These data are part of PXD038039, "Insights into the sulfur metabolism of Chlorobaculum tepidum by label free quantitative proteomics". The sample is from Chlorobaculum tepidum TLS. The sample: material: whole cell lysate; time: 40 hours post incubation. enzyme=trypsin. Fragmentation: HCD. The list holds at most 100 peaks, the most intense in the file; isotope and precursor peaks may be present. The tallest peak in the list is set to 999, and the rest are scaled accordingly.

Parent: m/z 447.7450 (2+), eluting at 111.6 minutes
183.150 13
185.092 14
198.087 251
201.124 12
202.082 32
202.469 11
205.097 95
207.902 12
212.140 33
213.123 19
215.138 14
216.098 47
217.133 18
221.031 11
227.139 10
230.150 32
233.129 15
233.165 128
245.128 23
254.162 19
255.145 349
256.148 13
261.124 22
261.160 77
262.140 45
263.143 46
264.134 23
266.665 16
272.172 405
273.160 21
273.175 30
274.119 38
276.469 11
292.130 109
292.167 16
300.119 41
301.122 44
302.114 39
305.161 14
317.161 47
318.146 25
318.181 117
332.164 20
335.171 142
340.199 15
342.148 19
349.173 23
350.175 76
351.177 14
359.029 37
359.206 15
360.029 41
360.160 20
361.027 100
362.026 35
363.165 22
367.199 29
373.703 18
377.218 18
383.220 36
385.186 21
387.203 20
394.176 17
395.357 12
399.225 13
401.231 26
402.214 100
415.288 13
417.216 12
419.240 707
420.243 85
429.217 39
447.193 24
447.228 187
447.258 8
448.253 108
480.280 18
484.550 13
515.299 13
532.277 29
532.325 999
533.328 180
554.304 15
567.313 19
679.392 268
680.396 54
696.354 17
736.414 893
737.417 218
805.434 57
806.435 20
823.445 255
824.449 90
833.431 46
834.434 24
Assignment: ASGFLFPR - 0.99
Molecular formula: C43H63N11O10; Calculated mass: 893.4759 Da; Precursor error: -0.5 ppm; Matched intensity: 77%; Cleavages seen: 6 of 7; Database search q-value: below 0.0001; Protein match: LPS-assembly protein LptD central domain-containing protein (CT0523, Q8KF09); Position in protein: 284-291; Organism: Chlorobaculum tepidum; Measured neutral mass: 893.475 Da; Residues the ladder does not order: P7-R8
Assignments:
b3-H2O 198.087
int. GF 205.097
b3 216.098
int. FP-CO 217.133
int. FL-CO 233.165
int. FP 245.128
y2-H2O 254.162
y2-NH3 255.145
y2-NH3 M+1 256.148
int. FL 261.160
y4 2+ 266.665
y2 272.172
y2 M+1 273.175
int. SGF-H2O 274.119
int. SGF 292.130
int. GFL 318.181
a4 335.171
y5 2+ 340.199
b4 363.165
y3-H2O 401.231
y3-NH3 402.214
y3 419.240
y3 M+1 420.243
y4-NH3 515.299
y4 532.325
y4 M+1 533.328
y5 679.392
y5 M+1 680.396
y6 736.414
y6 M+1 737.417
y7-H2O 805.434
y7-H2O M+1 806.435
y7 823.445
y7 M+1 824.449